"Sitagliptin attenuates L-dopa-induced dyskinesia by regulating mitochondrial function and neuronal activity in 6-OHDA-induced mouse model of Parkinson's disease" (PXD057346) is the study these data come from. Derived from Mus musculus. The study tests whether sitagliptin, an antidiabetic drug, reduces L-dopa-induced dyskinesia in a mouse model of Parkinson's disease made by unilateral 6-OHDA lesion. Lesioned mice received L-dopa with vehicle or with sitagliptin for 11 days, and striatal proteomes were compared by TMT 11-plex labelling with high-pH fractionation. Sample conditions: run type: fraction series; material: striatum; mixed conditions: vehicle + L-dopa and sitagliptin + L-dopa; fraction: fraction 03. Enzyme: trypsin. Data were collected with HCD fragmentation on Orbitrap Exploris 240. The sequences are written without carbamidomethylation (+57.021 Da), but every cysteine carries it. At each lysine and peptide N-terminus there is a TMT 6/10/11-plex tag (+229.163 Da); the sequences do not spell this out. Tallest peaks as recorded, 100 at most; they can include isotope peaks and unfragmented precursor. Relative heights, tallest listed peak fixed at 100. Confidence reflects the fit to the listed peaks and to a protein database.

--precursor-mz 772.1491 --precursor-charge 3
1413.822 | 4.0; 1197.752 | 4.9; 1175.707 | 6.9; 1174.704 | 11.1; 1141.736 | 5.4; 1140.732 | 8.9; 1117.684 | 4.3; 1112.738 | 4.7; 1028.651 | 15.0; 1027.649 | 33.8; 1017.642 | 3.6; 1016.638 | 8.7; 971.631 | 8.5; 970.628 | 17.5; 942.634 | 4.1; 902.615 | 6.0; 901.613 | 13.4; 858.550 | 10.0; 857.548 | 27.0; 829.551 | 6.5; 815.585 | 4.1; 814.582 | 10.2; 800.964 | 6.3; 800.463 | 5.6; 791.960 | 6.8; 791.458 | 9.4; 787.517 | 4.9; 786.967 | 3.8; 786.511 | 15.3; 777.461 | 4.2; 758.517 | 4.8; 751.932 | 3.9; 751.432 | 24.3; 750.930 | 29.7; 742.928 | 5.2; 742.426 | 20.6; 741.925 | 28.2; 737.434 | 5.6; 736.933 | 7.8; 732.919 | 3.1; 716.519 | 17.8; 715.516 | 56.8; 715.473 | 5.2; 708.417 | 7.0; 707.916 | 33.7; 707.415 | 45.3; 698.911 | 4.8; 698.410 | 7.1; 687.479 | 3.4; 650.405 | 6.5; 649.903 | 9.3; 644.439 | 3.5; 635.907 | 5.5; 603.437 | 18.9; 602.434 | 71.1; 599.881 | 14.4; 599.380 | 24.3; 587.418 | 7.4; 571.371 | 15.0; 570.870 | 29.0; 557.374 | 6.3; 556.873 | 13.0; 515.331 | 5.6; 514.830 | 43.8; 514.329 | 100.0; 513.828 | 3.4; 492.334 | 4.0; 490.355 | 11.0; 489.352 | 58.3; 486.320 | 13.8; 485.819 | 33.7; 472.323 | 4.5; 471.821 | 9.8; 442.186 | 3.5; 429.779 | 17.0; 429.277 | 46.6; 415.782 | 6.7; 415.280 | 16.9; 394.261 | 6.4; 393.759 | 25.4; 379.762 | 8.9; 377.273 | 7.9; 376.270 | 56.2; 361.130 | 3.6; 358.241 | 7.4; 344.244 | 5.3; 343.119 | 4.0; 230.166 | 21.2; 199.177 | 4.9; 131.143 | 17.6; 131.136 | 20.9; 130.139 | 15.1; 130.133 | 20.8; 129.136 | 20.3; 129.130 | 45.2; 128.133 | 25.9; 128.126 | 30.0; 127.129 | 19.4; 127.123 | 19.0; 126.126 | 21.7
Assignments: y1 at 376.270, y2 at 489.352, y3 at 602.434, y4 at 715.516, y5 at 814.582, y6 at 901.613, y7 at 1016.638, y8 at 1117.684, y9 at 1174.704, b1 at 587.418, b2 at 644.439, b3 at 715.473, b3(2+) at 358.241, b4 at 786.511, b4(2+) at 393.759, b5 at 857.548, b5(2+) at 429.277, b6 at 970.628, b6(2+) at 485.819, b7 at 1027.649, b7(2+) at 514.329, b8 at 1140.732, b8(2+) at 570.870, b9 at 1197.752, b9(2+) at 599.380, b10(2+) at 649.903, b11 at 1413.822, b11(2+) at 707.415, b12(2+) at 750.930, b13(2+) at 800.463, b11-18(2+) at 698.410, b12-18(2+) at 741.925, b13-18(2+) at 791.458, a3 at 687.479, a4 at 758.517, a5 at 829.551, a6 at 942.634, a8 at 1112.738, internal GTDS at 361.130, whole tag at 230.166, reporter ion at 126.126, reporter ion at 127.123, reporter ion at 127.129, reporter ion at 128.126, reporter ion at 128.133, reporter ion at 129.130, reporter ion at 129.136, reporter ion at 130.133, reporter ion at 130.139, reporter ion at 131.136, reporter ion at 131.143, y1 13C at 377.273, b4(2+) 13C at 394.261, b5(2+) 13C at 429.779, b6(2+) 13C at 486.320, y2 13C at 490.355, b7(2+) 13C at 514.830, b7(2+) 13C2 at 515.331, b8(2+) 13C at 571.371, b9(2+) 13C at 599.881, y3 13C at 603.437, b10(2+) 13C at 650.405, b11-18(2+) 13C at 698.911, b11(2+) 13C at 707.916, b11(2+) 13C2 at 708.417, y4 13C at 716.519, b12-18(2+) 13C at 742.426, b12-18(2+) 13C2 at 742.928, b12(2+) 13C at 751.432, b12(2+) 13C2 at 751.932, b4 13C at 787.517, b13-18(2+) 13C at 791.960, b13(2+) 13C at 800.964, y5 13C at 815.585, b5 13C at 858.550, y6 13C at 902.615, b6 13C at 971.631, y7 13C at 1017.642, b7 13C at 1028.651, b8 13C at 1141.736, y9 13C at 1175.707
Top candidate: KGAAALGIGTDSVILIK
Est. probability: 99%
PTMs: only the fixed ones
Formula: C97[13C]12H191N22[15N]3O28
Calculated monoisotopic mass: 2313.4604 Da
Precursor mass error: -15.1 ppm
Intensity explained: 92%
Bonds covered: 16 of 16
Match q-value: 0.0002
Organism: Mus musculus
Measured neutral mass: 2313.425 Da
Order not fixed by the main ion series: none